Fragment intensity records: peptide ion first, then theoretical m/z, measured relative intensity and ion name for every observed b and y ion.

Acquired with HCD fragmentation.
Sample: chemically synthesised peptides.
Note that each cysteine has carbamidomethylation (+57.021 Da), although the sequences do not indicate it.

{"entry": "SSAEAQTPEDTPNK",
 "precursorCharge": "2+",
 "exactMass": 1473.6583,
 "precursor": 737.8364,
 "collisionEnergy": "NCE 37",
 "ms2": [[358.208, 1.000, "y3"], [800.378, 0.930, "y7"], [459.256, 0.450, "y4"], [901.426, 0.350, "y8"], [246.108, 0.190, "b3"], [375.151, 0.190, "b4"], [1100.522, 0.170, "y10"], [261.156, 0.160, "y2"], [574.283, 0.160, "y5"], [175.071, 0.140, "b2"], [446.188, 0.100, "b5"], [1029.485, 0.070, "y9"], [400.693, 0.060, "y7++"], [703.326, 0.060, "y6"], [147.113, 0.040, "y1"], [1229.564, 0.040, "y11"], [675.294, 0.030, "b7"], [1300.602, 0.020, "y12"]]}

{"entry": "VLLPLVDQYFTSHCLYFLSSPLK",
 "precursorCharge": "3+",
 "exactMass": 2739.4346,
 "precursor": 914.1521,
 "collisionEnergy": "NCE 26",
 "ms2": [[1208.106, 1.000, "y20++"], [213.160, 0.537, "b2"], [1103.038, 0.232, "y18++"], [1053.504, 0.207, "y17++"], [1264.648, 0.171, "y21++"], [1159.580, 0.085, "y19++"], [326.244, 0.073, "b3"], [357.250, 0.061, "y3"], [531.314, 0.061, "y5"], [995.990, 0.061, "y16++"], [931.961, 0.049, "y15++"], [954.529, 0.049, "y8"], [1227.644, 0.049, "y10"], [791.466, 0.037, "y7"], [850.429, 0.037, "y14++"], [1451.735, 0.037, "y12"], [1552.783, 0.037, "y13"], [444.282, 0.024, "y4"], [776.895, 0.024, "y13++"], [423.297, 0.012, "b4"], [1067.614, 0.012, "y9"], [1321.190, 0.012, "y22++"], [1364.703, 0.012, "y11"], [1699.851, 0.012, "y14"]]}

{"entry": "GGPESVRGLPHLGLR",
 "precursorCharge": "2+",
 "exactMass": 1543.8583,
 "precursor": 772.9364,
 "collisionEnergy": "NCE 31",
 "ms2": [[602.867, 1.000, "y11++"], [175.119, 0.733, "y1"], [692.420, 0.700, "y6"], [862.526, 0.600, "y8"], [853.453, 0.400, "b9"], [629.339, 0.367, "b13++"], [544.286, 0.300, "b11++"], [685.881, 0.300, "b14++"], [1370.754, 0.300, "b14"], [1087.564, 0.267, "b11"], [600.828, 0.233, "b12++"], [683.347, 0.233, "b7"], [345.224, 0.200, "y3"], [458.309, 0.100, "y4"], [1200.648, 0.100, "b12"], [288.203, 0.067, "y2"], [341.146, 0.067, "b4"], [509.817, 0.067, "y9++"], [527.246, 0.067, "b6"], [744.426, 0.067, "y14++"], [805.504, 0.067, "y7"]]}

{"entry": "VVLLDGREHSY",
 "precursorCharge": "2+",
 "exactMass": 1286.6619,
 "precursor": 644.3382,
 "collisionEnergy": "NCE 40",
 "ms2": [[199.144, 1.000, "b2"], [748.337, 0.790, "y6"], [1089.532, 0.620, "y9"], [863.364, 0.580, "y7"], [976.448, 0.540, "y8"], [182.081, 0.280, "y1"], [312.228, 0.160, "b3"], [545.270, 0.160, "y9++"], [406.172, 0.120, "y3"], [269.113, 0.100, "y2"], [488.728, 0.060, "y8++"], [1188.601, 0.060, "y10"], [374.672, 0.040, "y6++"], [691.316, 0.040, "y5"], [882.504, 0.040, "b8"], [594.804, 0.030, "y10++"]]}

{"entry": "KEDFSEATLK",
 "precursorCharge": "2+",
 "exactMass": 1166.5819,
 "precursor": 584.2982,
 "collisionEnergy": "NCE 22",
 "ms2": [[1039.494, 1.000, "y9"], [910.452, 0.581, "y8"], [147.113, 0.276, "y1"], [795.425, 0.265, "y7"], [1021.484, 0.255, "b9"], [373.172, 0.235, "b3"], [432.282, 0.184, "y4"], [648.356, 0.174, "y6"], [260.197, 0.143, "y2"], [258.145, 0.122, "b2"], [908.400, 0.122, "b8"], [736.315, 0.102, "b6"], [361.245, 0.082, "y3"], [520.240, 0.061, "b4"], [807.352, 0.061, "b7"], [561.324, 0.051, "y5"], [454.703, 0.020, "b8++"], [607.272, 0.020, "b5"]]}

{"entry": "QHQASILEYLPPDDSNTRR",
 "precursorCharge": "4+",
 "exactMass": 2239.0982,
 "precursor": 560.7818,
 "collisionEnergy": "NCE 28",
 "ms2": [[529.255, 1.000, "y9++"], [667.328, 0.280, "y11++"], [731.850, 0.240, "y12++"], [585.797, 0.180, "y10++"], [353.172, 0.150, "y9+++"], [907.463, 0.120, "b8"], [665.337, 0.100, "b6"], [480.728, 0.090, "y8++"], [454.235, 0.070, "b8++"], [788.392, 0.060, "y13++"], [1070.526, 0.060, "b9"], [552.253, 0.050, "b5"], [778.421, 0.050, "b7"], [374.688, 0.040, "y6++"], [175.119, 0.030, "y1"], [389.714, 0.030, "b7++"], [535.767, 0.030, "b9++"], [633.343, 0.030, "y5"], [317.175, 0.020, "y5++"], [432.202, 0.020, "y7++"], [445.221, 0.020, "y11+++"], [465.220, 0.020, "b4"], [748.370, 0.020, "y6"], [266.125, 0.010, "b2"]]}